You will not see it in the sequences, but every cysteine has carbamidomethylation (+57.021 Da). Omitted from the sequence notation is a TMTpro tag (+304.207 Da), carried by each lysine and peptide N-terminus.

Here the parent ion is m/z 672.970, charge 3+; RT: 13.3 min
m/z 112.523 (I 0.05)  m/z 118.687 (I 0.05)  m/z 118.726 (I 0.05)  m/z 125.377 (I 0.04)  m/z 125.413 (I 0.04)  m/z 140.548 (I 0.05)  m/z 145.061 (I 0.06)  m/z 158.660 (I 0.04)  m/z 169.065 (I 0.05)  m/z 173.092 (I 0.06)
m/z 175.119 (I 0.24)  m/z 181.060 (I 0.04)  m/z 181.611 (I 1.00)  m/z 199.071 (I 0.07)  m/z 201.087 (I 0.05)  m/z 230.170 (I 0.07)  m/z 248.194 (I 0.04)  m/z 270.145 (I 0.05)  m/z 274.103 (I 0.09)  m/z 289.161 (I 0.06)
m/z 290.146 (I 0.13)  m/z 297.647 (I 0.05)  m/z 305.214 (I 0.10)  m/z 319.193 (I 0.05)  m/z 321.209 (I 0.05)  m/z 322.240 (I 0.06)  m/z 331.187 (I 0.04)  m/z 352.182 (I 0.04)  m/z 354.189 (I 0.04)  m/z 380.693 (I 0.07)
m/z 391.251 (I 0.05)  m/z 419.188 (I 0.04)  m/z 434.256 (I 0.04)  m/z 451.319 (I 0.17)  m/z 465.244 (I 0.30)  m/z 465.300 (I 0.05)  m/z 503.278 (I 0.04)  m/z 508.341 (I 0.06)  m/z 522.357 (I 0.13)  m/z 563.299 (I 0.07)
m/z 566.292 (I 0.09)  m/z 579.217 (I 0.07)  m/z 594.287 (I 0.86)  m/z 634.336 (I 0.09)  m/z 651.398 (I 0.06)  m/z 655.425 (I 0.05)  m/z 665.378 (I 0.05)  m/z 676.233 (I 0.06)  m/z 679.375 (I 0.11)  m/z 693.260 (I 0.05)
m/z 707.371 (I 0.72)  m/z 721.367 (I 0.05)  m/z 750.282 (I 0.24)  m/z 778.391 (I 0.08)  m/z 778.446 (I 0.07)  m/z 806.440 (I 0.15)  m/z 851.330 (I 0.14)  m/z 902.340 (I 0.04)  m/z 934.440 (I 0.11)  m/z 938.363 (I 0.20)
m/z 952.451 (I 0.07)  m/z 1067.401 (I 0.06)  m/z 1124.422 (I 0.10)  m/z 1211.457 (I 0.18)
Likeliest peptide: CELVSGESTGNCEDR (confidence 0.99)
PTMs: only the fixed ones
Elemental formula: C72[13C]7H130N22[15N]2O33S2
Monoisotopic mass: 2015.8849 Da
Protein: Nucleosome-remodeling factor subunit BPTF (BPTF, Q12830)
Residues: 1460-1474
Taxon: Homo sapiens
Fragment matches:
m/z 112.523 (I 0.05)(unknown)  m/z 118.687 (I 0.05)(unknown)  m/z 118.726 (I 0.05)(unknown)  m/z 125.377 (I 0.04)(unknown)  m/z 125.413 (I 0.04)(unknown)  m/z 140.548 (I 0.05)(unknown)  m/z 145.061 (I 0.06)(int SG)  m/z 158.660 (I 0.04)(unknown)  m/z 169.065 (I 0.05)(unknown)  m/z 173.092 (I 0.06)(unknown)
m/z 175.119 (I 0.24)(y1)  m/z 181.060 (I 0.04)(unknown)  m/z 181.611 (I 1.00)(unknown)  m/z 199.071 (I 0.07)(unknown)  m/z 201.087 (I 0.05)(unknown)  m/z 230.170 (I 0.07)(unknown)  m/z 248.194 (I 0.04)(unknown)  m/z 270.145 (I 0.05)(unknown)  m/z 274.103 (I 0.09)(int SGE)  m/z 289.161 (I 0.06)(unknown)
m/z 290.146 (I 0.13)(y2)  m/z 297.647 (I 0.05)(unknown)  m/z 305.214 (I 0.10)(tag ion)  m/z 319.193 (I 0.05)(unknown)  m/z 321.209 (I 0.05)(unknown)  m/z 322.240 (I 0.06)(unknown)  m/z 331.187 (I 0.04)(unknown)  m/z 352.182 (I 0.04)(unknown)  m/z 354.189 (I 0.04)(unknown)  m/z 380.693 (I 0.07)(unknown)
m/z 391.251 (I 0.05)(unknown)  m/z 419.188 (I 0.04)(y3)  m/z 434.256 (I 0.04)(unknown)  m/z 451.319 (I 0.17)(unknown)  m/z 465.244 (I 0.30)(b1)  m/z 465.300 (I 0.05)(unknown)  m/z 503.278 (I 0.04)(unknown)  m/z 508.341 (I 0.06)(unknown)  m/z 522.357 (I 0.13)(unknown)  m/z 563.299 (I 0.07)(unknown)
m/z 566.292 (I 0.09)(a2)  m/z 579.217 (I 0.07)(y4)  m/z 594.287 (I 0.86)(b2)  m/z 634.336 (I 0.09)(unknown)  m/z 651.398 (I 0.06)(unknown)  m/z 655.425 (I 0.05)(unknown)  m/z 665.378 (I 0.05)(unknown)  m/z 676.233 (I 0.06)(y5-NH3)  m/z 679.375 (I 0.11)(a3)  m/z 693.260 (I 0.05)(y5)
m/z 707.371 (I 0.72)(b3)  m/z 721.367 (I 0.05)(unknown)  m/z 750.282 (I 0.24)(y6)  m/z 778.391 (I 0.08)(unknown)  m/z 778.446 (I 0.07)(a4)  m/z 806.440 (I 0.15)(b4)  m/z 851.330 (I 0.14)(y7)  m/z 902.340 (I 0.04)(unknown)  m/z 934.440 (I 0.11)(unknown)  m/z 938.363 (I 0.20)(y8)
m/z 952.451 (I 0.07)(unknown)  m/z 1067.401 (I 0.06)(y9)  m/z 1124.422 (I 0.10)(y10)  m/z 1211.457 (I 0.18)(y11)

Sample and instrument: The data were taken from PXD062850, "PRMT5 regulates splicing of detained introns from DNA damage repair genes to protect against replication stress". Taxon: Homo sapiens. Experimental condition: material: Merkel cell carcinoma cells. Proteolytic enzyme: trypsin. Note that the data were acquired on Orbitrap Eclipse with HCD fragmentation.